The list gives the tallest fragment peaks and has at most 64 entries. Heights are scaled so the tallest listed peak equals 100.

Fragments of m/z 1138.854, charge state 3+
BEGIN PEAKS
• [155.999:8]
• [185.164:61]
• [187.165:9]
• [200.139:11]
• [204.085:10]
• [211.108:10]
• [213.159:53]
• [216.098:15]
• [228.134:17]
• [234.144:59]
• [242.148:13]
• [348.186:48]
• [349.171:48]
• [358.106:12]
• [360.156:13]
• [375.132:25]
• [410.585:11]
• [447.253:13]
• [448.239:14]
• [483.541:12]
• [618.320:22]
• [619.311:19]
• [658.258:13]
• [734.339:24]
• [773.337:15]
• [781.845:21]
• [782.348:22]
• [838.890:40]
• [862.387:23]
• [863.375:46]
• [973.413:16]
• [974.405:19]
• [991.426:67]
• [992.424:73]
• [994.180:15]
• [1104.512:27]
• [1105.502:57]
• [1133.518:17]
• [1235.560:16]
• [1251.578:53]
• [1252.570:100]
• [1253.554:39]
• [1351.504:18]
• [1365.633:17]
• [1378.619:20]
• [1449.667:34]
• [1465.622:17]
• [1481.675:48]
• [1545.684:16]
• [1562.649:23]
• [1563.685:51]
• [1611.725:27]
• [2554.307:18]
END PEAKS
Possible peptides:
- IVTNYFSAHDNDANLQMDIFLEEDGNVN[+0.9840]SK, leaning
- IVTNYFSAHDNDANLQMDIFLEEDGN[+0.9840]VNSK, doubtful
These differ only in where the modification sits.
From protein: Coagulation factor XIII A chain (F13A1, P00488)
Residues: 335-364
Protein's organism: Homo sapiens
Labelled peaks (first sequence): a2+ = 185.164; internal-NL-CO = 200.139; b2+ = 213.159; internal-TN = 216.098; internal-NL = 228.134; y2+ = 234.144; internal-LQ = 242.148; y3+ = 349.171; internal-QMD = 375.132; y4+ = 448.239; y6+ = 619.311; y7+ = 734.339; b14-NH3++ = 773.337; b14++ = 781.845; b14++ isotope = 782.348; y8+ = 863.375; y9-H2O+ = 974.405; y9+ = 992.424; y10+ = 1105.502; y11-NH3+ = 1235.560; y11+ = 1252.570; y12+ = 1365.633; b14-NH3+ = 1545.684; y14+ = 1611.725

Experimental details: Taxonomy: Homo sapiens. Experimental condition: material: monocyte culture supernatant (secretome); method: SDS-PAGE in-gel digest, nanoLC-MS/MS Q Exactive HCD, label-free. Cleaved with trypsin. Fragmentation technique: HCD.